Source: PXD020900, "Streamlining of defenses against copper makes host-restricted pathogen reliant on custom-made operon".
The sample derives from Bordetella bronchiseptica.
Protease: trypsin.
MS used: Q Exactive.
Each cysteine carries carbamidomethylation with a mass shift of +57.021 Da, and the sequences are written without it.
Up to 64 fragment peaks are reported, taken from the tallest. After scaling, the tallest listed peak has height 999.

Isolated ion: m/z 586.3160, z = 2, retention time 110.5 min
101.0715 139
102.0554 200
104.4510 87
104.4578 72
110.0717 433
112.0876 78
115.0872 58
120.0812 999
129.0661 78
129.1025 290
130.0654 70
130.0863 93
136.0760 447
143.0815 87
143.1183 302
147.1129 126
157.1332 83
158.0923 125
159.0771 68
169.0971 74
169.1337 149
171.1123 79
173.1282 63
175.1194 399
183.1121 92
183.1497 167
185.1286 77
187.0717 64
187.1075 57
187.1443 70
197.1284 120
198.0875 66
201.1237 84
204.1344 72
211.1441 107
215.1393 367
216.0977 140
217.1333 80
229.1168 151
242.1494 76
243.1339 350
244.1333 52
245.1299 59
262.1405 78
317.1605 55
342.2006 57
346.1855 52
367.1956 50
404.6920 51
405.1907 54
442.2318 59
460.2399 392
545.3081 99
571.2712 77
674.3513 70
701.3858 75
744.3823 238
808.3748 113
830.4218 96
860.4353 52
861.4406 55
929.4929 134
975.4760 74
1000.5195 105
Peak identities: [(147.11, "y1 +K"), (262.14, "y2 +D"), (460.24, "y4 +PT"), (701.39, "y6 +LQ"), (830.42, "y7 +E"), (929.49, "y8 +V"), (243.13, "b2 +LE"), (342.20, "b3 +V"), (129.10, "y1-H2O"), (130.09, "y1-NH3"), (244.13, "y2-H2O"), (442.23, "y4-H2O"), (571.27, "y5-NH3"), (215.14, "a2"), (101.07, "imm. Q"), (102.06, "imm. E")]
Call: LEVELQPTDK (near certain)
Chemical formula: C51H86N12O19; Precursor error: +3.6 ppm; Matched intensity: 29%; Cleavages seen: 6 of 9; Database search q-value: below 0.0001; Protein match: Succinate dehydrogenase iron-sulfur subunit (L490_3451, A0ABR4RIG5); Protein positions: 27-36; Species: Bordetella bronchiseptica